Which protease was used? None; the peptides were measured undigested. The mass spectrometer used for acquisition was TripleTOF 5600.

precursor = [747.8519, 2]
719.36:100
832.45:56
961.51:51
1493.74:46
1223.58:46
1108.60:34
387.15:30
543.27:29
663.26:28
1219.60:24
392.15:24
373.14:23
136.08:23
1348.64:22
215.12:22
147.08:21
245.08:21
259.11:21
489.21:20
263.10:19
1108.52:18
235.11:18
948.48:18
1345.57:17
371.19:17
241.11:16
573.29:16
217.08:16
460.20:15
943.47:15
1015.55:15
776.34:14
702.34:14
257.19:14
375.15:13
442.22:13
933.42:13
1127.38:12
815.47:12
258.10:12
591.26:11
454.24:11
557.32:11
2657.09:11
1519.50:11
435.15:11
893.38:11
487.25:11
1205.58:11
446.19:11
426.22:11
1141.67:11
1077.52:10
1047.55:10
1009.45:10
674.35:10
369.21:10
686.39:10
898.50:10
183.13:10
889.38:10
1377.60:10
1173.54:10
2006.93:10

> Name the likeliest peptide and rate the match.
GDVDFEIKSLDEQ (very strong, 99%)

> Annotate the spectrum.
147.08,y(1)
217.08,internal-DE-28
235.11,internal-DF-28
245.08,internal-DE
258.10,y(2)-18
263.10,internal-DF
373.14,y(3)-18
387.15,b(4)
392.15,internal-DFE
487.25,b(9)-18^2
591.26,y(5)
663.26,b(6)
702.34,y(6)-17
719.36,y(6)
776.34,b(7)
832.45,y(7)
943.47,y(8)-18
961.51,y(8)
1108.52,y(9)
1205.58,y(10)-18
1219.60,b(11)
1223.58,y(10)
1348.64,b(12)

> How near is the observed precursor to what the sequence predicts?
By calculation the m/z is 747.8516, which means an error of +0.5 ppm.

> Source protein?
Phospholipid scramblase 1 (PLSCR1, O15162), residues 241 to 253.

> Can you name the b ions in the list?
b4, b6, b7, b11 and b12.

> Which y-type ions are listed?
y1, y5, y6, y7, y8, y9 and y10.